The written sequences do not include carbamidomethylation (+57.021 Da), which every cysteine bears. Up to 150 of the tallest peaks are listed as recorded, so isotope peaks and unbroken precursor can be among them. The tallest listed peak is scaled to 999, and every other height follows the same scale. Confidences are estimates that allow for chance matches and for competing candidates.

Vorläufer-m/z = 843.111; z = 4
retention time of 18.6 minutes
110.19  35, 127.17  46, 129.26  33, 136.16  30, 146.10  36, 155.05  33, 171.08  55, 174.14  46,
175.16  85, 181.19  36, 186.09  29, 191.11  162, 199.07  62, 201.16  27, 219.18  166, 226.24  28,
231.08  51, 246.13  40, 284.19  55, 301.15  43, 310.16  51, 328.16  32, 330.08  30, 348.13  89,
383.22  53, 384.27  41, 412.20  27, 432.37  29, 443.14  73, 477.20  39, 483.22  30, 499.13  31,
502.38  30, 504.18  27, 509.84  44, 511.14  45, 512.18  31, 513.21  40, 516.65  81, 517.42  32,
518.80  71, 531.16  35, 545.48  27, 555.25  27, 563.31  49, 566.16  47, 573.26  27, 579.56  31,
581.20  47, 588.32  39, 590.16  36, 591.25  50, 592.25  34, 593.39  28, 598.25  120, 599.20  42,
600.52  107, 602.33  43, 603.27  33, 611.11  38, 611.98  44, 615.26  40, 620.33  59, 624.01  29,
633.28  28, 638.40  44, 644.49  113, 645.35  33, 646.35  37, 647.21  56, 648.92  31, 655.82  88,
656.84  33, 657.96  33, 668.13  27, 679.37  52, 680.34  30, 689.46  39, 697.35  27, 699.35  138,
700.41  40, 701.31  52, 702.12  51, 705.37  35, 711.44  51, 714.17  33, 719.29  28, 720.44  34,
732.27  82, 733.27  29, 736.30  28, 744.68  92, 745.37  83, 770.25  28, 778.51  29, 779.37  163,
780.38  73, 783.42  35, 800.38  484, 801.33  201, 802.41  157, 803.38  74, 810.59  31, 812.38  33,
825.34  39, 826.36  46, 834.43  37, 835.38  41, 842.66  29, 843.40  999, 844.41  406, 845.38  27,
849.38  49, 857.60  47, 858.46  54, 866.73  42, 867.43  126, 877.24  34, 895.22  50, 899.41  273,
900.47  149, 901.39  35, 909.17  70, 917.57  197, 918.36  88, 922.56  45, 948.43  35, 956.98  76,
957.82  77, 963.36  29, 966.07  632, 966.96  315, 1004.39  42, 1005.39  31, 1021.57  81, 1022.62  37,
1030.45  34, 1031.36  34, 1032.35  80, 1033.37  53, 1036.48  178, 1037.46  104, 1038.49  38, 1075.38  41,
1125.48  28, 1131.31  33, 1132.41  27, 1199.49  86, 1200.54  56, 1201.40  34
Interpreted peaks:
- y1 +R, 175.16
- y2 +A, 246.13
- y3 +H, 383.22
- y5 +SQ, 598.25
- y6 +T, 699.35
- y7 +T, 800.38
- y8 +V, 899.41
- y9 +H, 1036.48
- y9²⁺, 518.80
- y10 +Y, 1199.49
- y10²⁺, 600.52
- y16²⁺, 917.57
- y17²⁺ +P, 966.07
- y17³⁺, 644.49
- y18²⁺ +E, 1030.45
- b2 +M[Oxidation]A, 219.18
- b3 +E, 348.13
- b4 +E, 477.20
- b5 +N, 591.25
- b6 +K, 719.29
- b9 +W[Trp->Kynurenin]TD, 1125.48
- b10²⁺ +N, 620.33
- b11²⁺ +A, 655.82
- y17-H2O²⁺, 956.98
- y18-H2O²⁺, 1021.57
- b3-H2O, 330.08
- a2, 191.11
- y5 isotope, 599.20
- y6 isotope, 700.41
- y7 isotope, 801.33
- y8 isotope, 900.47
- y9 isotope, 1037.46
- y10 isotope, 1200.54
Leading candidate: M[Oxidation]AEENKW[Trp->Kynurenin]TDNAEPTEDSSDYHVTTSQHAR
Confidence: 85%
Other contenders: none close
PTMs: oxidation on M1 and oxidation to kynurenine on W7; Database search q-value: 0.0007; Protein's organism: Escherichia coli; Measured neutral mass: 3368.415 Da

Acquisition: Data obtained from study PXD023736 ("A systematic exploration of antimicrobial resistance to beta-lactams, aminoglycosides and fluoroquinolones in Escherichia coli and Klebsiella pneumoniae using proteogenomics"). Sample: Escherichia coli. Sample details: material: cell pellet; medium: Mueller-Hinton II broth; time: overnight culture. Peptides were generated by digestion with trypsin. Tandem mass spectra were obtained on Orbitrap Fusion Lumos by means of HCD fragmentation. Low-resolution MS/MS; allow 0.5 m/z on fragment masses.